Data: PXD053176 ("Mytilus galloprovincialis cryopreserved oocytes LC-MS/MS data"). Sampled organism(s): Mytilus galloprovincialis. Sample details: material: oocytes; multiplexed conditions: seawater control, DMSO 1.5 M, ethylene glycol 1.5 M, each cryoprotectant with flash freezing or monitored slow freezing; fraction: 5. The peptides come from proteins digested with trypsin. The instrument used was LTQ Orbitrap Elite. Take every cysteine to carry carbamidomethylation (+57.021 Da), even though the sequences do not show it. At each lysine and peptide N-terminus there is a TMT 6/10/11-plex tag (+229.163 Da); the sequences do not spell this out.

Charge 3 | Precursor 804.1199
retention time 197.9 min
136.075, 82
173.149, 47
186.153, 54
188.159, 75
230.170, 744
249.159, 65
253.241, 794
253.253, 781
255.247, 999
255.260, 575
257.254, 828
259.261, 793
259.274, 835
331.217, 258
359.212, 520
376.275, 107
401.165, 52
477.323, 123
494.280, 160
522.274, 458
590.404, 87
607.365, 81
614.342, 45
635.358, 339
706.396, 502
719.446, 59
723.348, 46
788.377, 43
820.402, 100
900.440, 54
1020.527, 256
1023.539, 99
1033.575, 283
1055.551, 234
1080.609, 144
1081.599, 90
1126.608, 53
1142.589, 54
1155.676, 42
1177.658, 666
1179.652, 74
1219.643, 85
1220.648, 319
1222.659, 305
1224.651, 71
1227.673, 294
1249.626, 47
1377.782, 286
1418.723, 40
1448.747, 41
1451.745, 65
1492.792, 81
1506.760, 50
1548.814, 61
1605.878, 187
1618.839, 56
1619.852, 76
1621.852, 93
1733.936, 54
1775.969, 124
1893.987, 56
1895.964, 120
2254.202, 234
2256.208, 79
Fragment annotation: 376.28 (y1+) | 477.32 (y2+) | 590.40 (y3+) | 719.45 (y4+) | 1080.61 (y7+) | 1177.66 (y8+) | 1377.78 (y10+) | 1492.79 (y11+) | 1605.88 (y12+) | 359.21 (b1+) | 522.27 (b2+) | 635.36 (b3+) | 706.40 (b4+) | 1033.58 (b7+) | 331.22 (a1+) | 494.28 (a2+) | 607.37 (a3+) | 136.08 (imm Y) | 230.17 (whole tag)
Best match: EYIAVLDSLPPLEEITK plus a sodium ion in place of a proton (+21.982 Da), site not determined - fairly high